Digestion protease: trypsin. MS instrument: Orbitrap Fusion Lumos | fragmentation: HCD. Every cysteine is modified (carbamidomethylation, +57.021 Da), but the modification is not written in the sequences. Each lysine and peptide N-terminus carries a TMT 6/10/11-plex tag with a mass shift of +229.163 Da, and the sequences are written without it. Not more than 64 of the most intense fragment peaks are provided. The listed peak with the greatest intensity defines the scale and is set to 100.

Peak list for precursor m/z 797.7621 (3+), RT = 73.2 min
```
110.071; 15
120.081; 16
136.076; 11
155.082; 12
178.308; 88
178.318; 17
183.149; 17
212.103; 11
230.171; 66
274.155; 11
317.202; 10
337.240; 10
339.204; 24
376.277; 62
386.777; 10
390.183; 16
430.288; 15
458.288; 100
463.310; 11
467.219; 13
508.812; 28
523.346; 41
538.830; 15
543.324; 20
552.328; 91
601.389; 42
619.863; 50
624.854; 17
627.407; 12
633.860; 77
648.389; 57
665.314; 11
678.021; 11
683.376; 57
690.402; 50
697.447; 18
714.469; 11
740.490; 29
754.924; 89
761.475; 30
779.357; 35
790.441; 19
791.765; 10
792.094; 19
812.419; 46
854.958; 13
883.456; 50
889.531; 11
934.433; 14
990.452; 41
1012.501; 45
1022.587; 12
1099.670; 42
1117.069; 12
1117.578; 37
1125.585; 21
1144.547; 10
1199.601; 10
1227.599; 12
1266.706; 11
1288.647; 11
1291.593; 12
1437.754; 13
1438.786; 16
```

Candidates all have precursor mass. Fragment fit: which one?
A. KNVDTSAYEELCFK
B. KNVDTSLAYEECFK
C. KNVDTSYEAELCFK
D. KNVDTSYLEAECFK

D (KNVDTSYLEAECFK).

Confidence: very likely
Explained peaks: y1 376.277; y2 523.346; y3 683.376; y4 812.419; y5 883.456; y6 1012.501; y7 1125.585; y8 1288.647; b4^2 458.288; b5^2 508.812; b6^2 552.328; b7 1266.706; b7^2 633.860; b8^2 690.402; b9^2 754.924; b10^2 790.441; b11^2 854.958; b6-H2O^2 543.324; b7-H2O^2 624.854; p-H2O^3 791.765; p-NH3^3 792.094; immonium F 120.081; immonium Y 136.076; whole tag 230.171